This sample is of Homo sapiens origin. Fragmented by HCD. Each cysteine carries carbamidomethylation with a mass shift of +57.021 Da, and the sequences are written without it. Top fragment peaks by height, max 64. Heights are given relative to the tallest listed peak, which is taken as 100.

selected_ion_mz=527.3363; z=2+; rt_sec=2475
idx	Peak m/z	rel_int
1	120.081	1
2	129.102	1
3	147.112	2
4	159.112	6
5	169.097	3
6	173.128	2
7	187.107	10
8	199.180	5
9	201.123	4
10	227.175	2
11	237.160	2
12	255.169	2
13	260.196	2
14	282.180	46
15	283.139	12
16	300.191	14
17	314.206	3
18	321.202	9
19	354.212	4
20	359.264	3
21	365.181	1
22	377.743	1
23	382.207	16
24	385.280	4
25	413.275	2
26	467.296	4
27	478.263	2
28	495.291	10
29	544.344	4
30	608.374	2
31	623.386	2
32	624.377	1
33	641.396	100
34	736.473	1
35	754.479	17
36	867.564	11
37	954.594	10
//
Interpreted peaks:
147.112	y(1)
260.196	y(2)
359.264	y(3)
544.344	y(5)
641.396	y(6)
321.202	y(6)(2+)
754.479	y(7)
377.743	y(7)(2+)
867.564	y(8)
954.594	y(9)
187.107	b(2)
300.191	b(3)
413.275	b(4)
129.102	y(1)-18
169.097	b(2)-18
282.180	b(3)-18
159.112	a(2)
385.280	a(4)
173.128	internal-SL-28
199.180	internal-LL-28
201.123	internal-SL
227.175	internal-LL
283.139	internal-PGQ
314.206	internal-SLL
382.207	internal-PGQV
495.291	internal-PGQVI
Call: VSLLPGQVIK
Reliability: very strong
Competing matches: nothing close
Mods: none; Elemental formula: C49H88N12O13; Precursor error: -1.3 ppm; Intensity explained: 93%; Backbone bonds with an ion: 8 of 9; Protein: Signal-transducing adaptor protein 1 (STAP1, Q9ULZ2); Protein positions: 128-137; Observed mass: 1052.658 Da; Order not fixed by the main ion series: G6-Q7